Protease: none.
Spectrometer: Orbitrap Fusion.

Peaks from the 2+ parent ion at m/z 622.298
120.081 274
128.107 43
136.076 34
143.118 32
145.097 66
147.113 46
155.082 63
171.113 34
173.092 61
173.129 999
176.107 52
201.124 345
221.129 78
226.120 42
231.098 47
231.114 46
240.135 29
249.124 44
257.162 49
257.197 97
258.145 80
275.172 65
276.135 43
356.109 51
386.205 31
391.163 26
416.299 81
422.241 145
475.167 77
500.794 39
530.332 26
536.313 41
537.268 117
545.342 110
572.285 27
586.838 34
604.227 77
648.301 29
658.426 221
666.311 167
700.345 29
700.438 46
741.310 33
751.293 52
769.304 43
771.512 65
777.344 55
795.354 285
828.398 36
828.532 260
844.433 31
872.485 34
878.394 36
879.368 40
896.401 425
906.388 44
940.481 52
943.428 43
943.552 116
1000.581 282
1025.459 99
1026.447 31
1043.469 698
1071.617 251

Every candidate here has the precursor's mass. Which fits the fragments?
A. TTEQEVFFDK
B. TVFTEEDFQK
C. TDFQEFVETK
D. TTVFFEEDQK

TVFTEEDFQK, labeled B. Match counts for b and y ions: 1 for A, 9 for B, 1 for C and 3 for D.

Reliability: high
What each peak is: 120.081: imm F; 147.113: y1; 173.129: a2; 201.124: b2; 221.129: int. FT-CO; 231.098: int. TE; 231.114: int. FT-H2O; 249.124: int. FT; 257.162: y2-H2O; 258.145: y2-NH3; 275.172: y2; 276.135: int. FQ; 391.163: int. DFQ; 422.241: y3; 475.167: int. TEED; 537.268: y4; 648.301: y5-H2O; 666.311: y5; 777.344: y6-H2O; 795.354: y6; 878.394: y7-H2O; 879.368: y7-NH3; 896.401: y7; 1025.459: y8-H2O; 1026.447: y8-NH3; 1043.469: y8
Likely co-fragmented peptide: ATAGDGLIELRK [z=2] - 173.092: b2; 416.299: y3; 545.342: y4; 658.426: y5; 771.512: y6; 828.532: y7; 1000.581: y9; 1071.617: y10